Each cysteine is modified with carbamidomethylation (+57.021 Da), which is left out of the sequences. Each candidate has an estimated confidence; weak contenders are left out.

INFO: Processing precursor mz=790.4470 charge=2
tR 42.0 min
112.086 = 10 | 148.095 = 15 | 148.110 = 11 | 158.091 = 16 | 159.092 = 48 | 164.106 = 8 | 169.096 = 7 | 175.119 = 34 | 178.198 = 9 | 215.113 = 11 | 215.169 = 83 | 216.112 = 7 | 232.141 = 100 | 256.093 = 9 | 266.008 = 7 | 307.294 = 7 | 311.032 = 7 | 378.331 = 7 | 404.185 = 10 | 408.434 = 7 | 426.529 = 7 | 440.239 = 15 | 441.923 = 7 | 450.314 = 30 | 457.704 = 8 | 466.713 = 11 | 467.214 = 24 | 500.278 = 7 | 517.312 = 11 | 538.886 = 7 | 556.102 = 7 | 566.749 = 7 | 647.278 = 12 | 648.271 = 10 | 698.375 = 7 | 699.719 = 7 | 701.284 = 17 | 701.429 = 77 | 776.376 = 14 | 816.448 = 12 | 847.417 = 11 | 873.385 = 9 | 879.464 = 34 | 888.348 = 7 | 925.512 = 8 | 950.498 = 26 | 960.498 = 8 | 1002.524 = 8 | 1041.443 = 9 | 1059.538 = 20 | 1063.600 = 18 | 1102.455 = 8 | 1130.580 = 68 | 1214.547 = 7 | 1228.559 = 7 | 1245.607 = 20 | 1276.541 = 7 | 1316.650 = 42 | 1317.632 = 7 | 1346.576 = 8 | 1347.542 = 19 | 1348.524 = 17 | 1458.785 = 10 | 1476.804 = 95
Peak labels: y1 +R at 175.119, y4 +LQT at 517.312, y6 +AI at 701.429, y7 +D at 816.448, y9 +GE at 1002.524, y10 +G at 1059.538, y11 +A at 1130.580, y12 +D at 1245.607, y13 +A at 1316.650, y14 +K[Dimethyl:2H(4)] at 1476.804, b4 at 450.314, b9 at 879.464, b9 2+ at 440.239, b10 +A at 950.498, b11 +I at 1063.600, y1-NH3 at 158.091, y4-NH3 at 500.278, y12-NH3 at 1228.559, y14-H2O at 1458.785, a3 at 307.294, imm. R-NH3 at 112.086
First choice: [Dimethyl:2H(4)]-AK[Dimethyl:2H(4)]ADAGGEDAILQTR
Posterior probability: 90%
Elemental formula: C66H106[2H]8N20O24; Theoretical neutral mass: 1578.8817 Da; Precursor mass error: -1.4 ppm; Intensity explained: 48%; Bonds covered: 11 of 14; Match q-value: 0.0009; Organism: Mus musculus; Observed mass: 1578.879 Da

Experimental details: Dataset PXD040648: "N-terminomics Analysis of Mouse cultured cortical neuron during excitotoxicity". Sampled organism(s): Mus musculus. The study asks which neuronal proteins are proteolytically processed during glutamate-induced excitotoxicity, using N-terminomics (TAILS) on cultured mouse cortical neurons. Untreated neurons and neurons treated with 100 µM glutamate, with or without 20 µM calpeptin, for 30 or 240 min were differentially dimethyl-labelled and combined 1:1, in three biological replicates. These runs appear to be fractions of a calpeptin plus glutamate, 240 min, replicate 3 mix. The sample: strain: C57BL/6; material: primary cortical neurons (embryonic, 7 days in vitro); medium: neurobasal medium with B27; extract: N-terminal peptide enrichment (TAILS); fraction: fraction 2. The proteins underwent trypsin digestion. Acquisition: HCD on LTQ Orbitrap.